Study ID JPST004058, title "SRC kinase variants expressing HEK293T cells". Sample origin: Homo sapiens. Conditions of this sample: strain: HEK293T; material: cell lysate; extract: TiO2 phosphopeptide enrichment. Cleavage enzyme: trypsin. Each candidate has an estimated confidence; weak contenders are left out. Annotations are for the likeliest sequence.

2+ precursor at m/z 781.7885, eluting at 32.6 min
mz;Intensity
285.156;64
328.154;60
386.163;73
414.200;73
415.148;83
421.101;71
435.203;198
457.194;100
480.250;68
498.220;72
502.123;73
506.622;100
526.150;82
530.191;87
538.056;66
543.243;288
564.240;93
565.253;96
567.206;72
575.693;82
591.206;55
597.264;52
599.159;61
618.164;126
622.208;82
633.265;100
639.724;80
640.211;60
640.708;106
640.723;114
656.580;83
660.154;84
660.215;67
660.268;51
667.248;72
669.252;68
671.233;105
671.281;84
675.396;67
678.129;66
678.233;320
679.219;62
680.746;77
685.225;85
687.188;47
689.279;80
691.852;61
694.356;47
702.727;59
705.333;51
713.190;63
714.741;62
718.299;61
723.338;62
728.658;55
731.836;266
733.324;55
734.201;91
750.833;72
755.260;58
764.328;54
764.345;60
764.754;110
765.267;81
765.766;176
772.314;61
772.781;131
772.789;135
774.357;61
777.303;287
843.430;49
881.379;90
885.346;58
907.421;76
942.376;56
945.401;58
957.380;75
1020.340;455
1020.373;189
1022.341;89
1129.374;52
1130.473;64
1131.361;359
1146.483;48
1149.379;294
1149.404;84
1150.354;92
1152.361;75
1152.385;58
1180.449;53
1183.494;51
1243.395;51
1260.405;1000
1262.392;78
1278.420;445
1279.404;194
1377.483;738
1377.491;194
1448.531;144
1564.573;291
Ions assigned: 435.203 = y3+ +EMR | 678.233 = y4+ +Y[Phospho] | 777.303 = y5+ +V | 1020.340 = y6+ +Y[Phospho] | 1149.379 = y7+ +E | 1278.420 = y8+ +E | 1377.483 = y9+ +V | 1448.531 = y10+ +A | 285.156 = b3+ +NAV | 414.200 = b4+ +E | 543.243 = b5+ +E | 885.346 = b7+ +Y[Phospho]V | 660.215 = y4-H2O+ | 1131.361 = y7-H2O+ | 1260.405 = y8-H2O+ | 772.781 = precursor-H2O++ | 502.123 = internal-EEY[Phospho]
Rank 1: NAVEEY[Phospho]VY[Phospho]EMR
Assignment confidence: 99%
PTMs: phosphorylation on Y6 and phosphorylation on Y8; Chemical formula: C61H93N15O27P2S; Mass error: +4.0 ppm; Share of listed intensity explained: 42%; Order not shown by the fragments: E9-R11